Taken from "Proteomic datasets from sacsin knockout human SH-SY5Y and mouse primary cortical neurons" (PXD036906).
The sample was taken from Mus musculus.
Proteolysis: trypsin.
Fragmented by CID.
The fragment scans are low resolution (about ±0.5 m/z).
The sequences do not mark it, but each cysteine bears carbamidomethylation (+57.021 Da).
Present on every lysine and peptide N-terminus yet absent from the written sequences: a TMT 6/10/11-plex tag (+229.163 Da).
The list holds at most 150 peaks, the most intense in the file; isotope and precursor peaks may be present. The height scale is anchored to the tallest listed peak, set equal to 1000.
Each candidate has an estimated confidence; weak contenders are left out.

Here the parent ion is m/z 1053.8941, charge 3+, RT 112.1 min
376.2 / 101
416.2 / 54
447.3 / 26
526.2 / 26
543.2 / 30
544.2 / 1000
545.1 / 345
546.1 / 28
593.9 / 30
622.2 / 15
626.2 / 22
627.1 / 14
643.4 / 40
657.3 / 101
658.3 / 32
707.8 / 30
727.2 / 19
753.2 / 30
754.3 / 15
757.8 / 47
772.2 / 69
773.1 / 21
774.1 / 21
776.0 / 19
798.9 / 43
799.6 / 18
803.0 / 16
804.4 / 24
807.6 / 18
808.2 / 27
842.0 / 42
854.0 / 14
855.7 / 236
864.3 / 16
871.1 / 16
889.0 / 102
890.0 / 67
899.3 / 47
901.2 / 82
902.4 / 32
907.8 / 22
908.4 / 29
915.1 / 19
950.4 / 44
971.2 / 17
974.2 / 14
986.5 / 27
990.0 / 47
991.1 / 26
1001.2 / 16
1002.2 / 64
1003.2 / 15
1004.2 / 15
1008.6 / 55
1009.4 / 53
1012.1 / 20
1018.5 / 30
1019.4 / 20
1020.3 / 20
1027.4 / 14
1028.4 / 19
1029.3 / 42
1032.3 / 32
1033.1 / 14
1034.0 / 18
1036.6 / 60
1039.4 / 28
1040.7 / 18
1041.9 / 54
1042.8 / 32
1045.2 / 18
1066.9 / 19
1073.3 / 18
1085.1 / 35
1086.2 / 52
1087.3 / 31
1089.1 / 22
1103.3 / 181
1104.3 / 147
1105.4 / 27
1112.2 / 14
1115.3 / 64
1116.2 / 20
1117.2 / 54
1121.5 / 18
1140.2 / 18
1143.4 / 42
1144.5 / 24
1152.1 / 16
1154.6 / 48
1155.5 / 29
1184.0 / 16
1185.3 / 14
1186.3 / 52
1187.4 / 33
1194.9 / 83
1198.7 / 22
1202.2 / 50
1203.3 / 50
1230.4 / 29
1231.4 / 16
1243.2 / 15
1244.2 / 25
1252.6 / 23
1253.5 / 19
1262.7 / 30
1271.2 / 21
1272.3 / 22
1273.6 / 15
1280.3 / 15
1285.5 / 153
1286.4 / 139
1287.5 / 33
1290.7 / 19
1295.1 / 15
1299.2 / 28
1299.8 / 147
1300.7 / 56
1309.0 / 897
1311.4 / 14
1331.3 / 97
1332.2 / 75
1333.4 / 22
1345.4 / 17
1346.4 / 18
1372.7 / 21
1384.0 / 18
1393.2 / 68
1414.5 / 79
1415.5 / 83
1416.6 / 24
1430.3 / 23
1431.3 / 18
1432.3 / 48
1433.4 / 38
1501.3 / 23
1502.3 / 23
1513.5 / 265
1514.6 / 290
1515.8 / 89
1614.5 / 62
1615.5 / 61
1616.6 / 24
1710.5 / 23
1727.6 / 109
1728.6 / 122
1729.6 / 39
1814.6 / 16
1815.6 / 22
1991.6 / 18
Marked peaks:
* 544.2 = y3
* 1309.0 = b24++
* 545.1 = y3 isotope
* 1514.6 = b13 isotope
* 1513.5 = b13
* 855.7 = b15-H2O++ or b15-NH3++
* 1285.5 = b11
* 1299.8 = b24-H2O++ or b24-NH3++
* 1286.4 = b11 isotope
* 1727.6 = b15 or y15-H2O
* 376.2 = y1
* 657.3 = y4
* 1194.9 = b22++
* 1415.5 = y12-NH3
* 901.2 = y6
* 772.2 = y5
* 1115.3 = b9
* 1186.3 = b10
* 899.3 = b7
* 1143.4 = y9
* 1029.3 = y7
* 1187.4 = b10 isotope
* 902.4 = y6 isotope
* 658.3 = y4 isotope
* 1230.4 = y10
* 986.5 = b8
* 1144.5 = y9 isotope
* 1416.6 = y12-NH3 isotope
* 907.8 = b16++
* 626.2 = b4
* 1372.7 = y25++
* 1116.2 = b9 isotope
* 1231.4 = y10 isotope
Candidate: SVPLTTASEAVEVTLSDSGGQEDLPAK (very strong)
Modified residues: only the fixed ones | Elemental formula: C130[13C]8H229N31[15N]2O50 | Monoisotopic mass: 3158.6600 Da | Bond coverage: 17 of 26 | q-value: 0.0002 | Organism: Mus musculus | Neutral mass: 3158.660 Da